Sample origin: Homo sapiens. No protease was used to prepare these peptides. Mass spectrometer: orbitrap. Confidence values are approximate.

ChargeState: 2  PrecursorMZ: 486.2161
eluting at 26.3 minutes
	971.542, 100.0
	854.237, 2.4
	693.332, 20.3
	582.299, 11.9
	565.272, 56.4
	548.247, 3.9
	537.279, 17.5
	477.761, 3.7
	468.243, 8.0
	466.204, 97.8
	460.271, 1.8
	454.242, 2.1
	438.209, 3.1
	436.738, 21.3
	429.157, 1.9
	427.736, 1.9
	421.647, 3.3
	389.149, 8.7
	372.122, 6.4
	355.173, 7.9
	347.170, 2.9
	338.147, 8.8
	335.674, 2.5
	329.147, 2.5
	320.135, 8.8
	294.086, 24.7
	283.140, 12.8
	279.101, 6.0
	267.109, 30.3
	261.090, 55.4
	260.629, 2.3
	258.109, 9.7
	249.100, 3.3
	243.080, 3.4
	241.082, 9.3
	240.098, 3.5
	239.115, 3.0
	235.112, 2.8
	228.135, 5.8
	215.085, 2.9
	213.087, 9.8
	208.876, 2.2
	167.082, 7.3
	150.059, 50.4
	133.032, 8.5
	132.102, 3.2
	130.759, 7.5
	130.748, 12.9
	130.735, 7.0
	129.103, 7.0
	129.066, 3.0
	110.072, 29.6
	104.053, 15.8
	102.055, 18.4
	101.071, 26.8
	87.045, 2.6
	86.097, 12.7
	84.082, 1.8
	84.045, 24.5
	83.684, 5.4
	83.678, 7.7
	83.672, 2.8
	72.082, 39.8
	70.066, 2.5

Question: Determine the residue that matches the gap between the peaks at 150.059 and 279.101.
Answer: Observed difference: 129.042. Matching residue: glutamate (E). Residue mass: 129.043.

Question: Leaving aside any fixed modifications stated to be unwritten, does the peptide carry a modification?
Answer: The answer is no.

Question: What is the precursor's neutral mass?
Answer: 970.418 Da, i.e. (m/z − 1.00728) × 2.

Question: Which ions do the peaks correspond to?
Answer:
- 150.059: y1 +M
- 279.101: y2 +E
- 267.109: b2 +HE
- 338.147: b3 +A
- 466.204: b4 +Q
- 565.272: b5 +V
- 283.140: b5^2
- 693.332: b6 +Q
- 347.170: b6^2
- 261.090: y2-H2O
- 389.149: y3-H2O
- 249.100: b2-H2O
- 320.135: b3-H2O
- 548.247: b5-NH3
- 239.115: a2
- 438.209: a4
- 537.279: a5
- 228.135: int. QV
- 240.098: int. QE-H2O
- 258.109: int. QE
- 329.147: int. EAQ
- 72.082: immonium V
- 84.045: immonium E-H2O
- 101.071: immonium Q
- 102.055: immonium E
- 104.053: immonium M
- 110.072: immonium H

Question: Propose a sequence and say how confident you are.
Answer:
1. HEAQVQEM [0.99]